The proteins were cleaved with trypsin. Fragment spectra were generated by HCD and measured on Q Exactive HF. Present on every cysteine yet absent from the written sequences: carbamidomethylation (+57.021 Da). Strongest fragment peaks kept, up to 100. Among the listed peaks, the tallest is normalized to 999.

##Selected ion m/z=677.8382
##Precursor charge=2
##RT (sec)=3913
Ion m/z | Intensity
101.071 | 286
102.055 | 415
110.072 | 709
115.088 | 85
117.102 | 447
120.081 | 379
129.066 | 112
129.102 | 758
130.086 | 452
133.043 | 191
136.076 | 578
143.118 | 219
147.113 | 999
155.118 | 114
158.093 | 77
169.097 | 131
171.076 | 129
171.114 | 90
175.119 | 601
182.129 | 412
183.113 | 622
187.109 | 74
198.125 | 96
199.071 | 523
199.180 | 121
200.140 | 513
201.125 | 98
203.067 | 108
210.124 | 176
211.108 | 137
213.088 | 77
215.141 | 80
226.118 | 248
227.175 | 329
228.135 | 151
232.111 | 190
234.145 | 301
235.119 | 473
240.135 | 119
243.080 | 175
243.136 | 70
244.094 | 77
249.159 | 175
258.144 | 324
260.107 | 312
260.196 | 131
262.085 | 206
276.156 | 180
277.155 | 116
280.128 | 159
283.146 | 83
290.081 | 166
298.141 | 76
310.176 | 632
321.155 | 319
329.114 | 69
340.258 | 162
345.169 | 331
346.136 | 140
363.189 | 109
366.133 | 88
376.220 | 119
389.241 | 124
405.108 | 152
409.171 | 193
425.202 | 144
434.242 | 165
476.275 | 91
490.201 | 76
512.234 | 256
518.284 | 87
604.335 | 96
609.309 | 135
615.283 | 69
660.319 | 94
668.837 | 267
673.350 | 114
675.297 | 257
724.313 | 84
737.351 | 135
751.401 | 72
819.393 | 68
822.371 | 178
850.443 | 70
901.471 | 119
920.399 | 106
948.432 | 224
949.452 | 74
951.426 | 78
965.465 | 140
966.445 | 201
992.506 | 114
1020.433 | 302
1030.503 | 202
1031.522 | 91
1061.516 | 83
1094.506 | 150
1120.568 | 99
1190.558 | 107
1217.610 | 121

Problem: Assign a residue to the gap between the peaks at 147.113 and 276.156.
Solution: The gap comes to 129.043. The residue that fits is glutamate (E), residue mass 129.043.

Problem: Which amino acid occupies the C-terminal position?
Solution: Lysine, written K.

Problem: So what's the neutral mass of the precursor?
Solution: 1353.662 Da; that is (m/z − 1.00728) times 2.

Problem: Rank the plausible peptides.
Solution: HPQMTEIELEK, probability 99%

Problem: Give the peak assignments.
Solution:
| m/z | ion |
|---|---|
| 147.113 | y(1) +K |
| 276.156 | y(2) +E |
| 389.241 | y(3) +L |
| 518.284 | y(4) +E |
| 992.506 | y(8) |
| 1120.568 | y(9) +Q |
| 1217.610 | y(10) +P |
| 609.309 | y(10)^2 |
| 235.119 | b(2) +HP |
| 298.141 | b(5)^2 +QMT |
| 724.313 | b(6) +E |
| 966.445 | b(8) +IE |
| 129.102 | y(1)-H2O |
| 130.086 | y(1)-NH3 |
| 258.144 | y(2)-H2O |
| 345.169 | b(3)-H2O |
| 819.393 | b(7)-H2O |
| 948.432 | b(8)-H2O |
| 1061.516 | b(9)-H2O |
| 1190.558 | b(10)-H2O |
| 668.837 | p-H2O^2 |
| 490.201 | int QMTE |
| 101.071 | immonium Q |
| 102.055 | immonium E |
| 110.072 | immonium H |
Probably mixed in: VCEDLNM[Oxidation]LESK (2+, m/z 677.31): y(2) 234.145, b(2) 260.107, y(3) 363.189, y(4) 476.275, y(6) 737.351, y(8) 965.465, y(9) 1094.506